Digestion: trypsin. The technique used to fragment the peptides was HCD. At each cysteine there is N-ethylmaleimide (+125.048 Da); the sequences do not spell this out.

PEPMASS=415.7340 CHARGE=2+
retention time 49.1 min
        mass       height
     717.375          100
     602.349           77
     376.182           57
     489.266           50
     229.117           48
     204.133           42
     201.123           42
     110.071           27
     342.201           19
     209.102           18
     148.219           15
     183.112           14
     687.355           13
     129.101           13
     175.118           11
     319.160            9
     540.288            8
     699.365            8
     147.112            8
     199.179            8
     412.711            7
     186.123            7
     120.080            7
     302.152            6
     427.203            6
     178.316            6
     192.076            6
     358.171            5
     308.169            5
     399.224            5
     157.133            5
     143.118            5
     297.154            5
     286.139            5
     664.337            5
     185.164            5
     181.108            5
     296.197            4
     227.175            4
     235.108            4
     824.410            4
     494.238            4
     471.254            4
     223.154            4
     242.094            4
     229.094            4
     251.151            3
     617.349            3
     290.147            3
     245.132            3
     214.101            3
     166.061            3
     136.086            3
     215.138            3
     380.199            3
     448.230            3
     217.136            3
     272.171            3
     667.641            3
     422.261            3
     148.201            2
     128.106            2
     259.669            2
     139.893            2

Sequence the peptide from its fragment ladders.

The neutral mass calculated from the precursor m/z 415.7340 and charge 2+ is 829.453 Da.

y ladder from the C-terminus, baseline water + proton = 19.018:
y1 147.112: +128.094 = K
y2 204.133: +57.021 = G
y3 319.160: +115.027 = D
y4 376.182: +57.022 = G
y5 489.266: +113.084 = L/I
y6 602.349: +113.083 = L/I
y7 717.375: +115.026 = D
Between the last y ion and the whole peptide (MH+): 113.09 = L/I

b ions read from the N-terminal end; the starting point is a proton (1.007):
b2 229.117: +228.110 = maybe D + L/I, or E + V, or M + P; order not shown
b3 342.201: +113.084 = L/I

Matched peptide: IDLLGDGK. Calculated mass: 829.455 Da. Note that the steps do not separate L from I.

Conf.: 99%
Peak annotations: y1 = 147.112, y2 = 204.133, y3 = 319.160, y4 = 376.182, y5 = 489.266, y6 = 602.349, y7 = 717.375, b2 = 229.117, b3 = 342.201, y1-H2O = 129.101, y2-H2O = 186.123, y4-H2O = 358.171, y5-H2O = 471.254, y7-H2O = 699.365, a2 = 201.123, LL-CO internal = 199.179, LL internal = 227.175, LGD internal = 286.139, DLLG internal = 399.224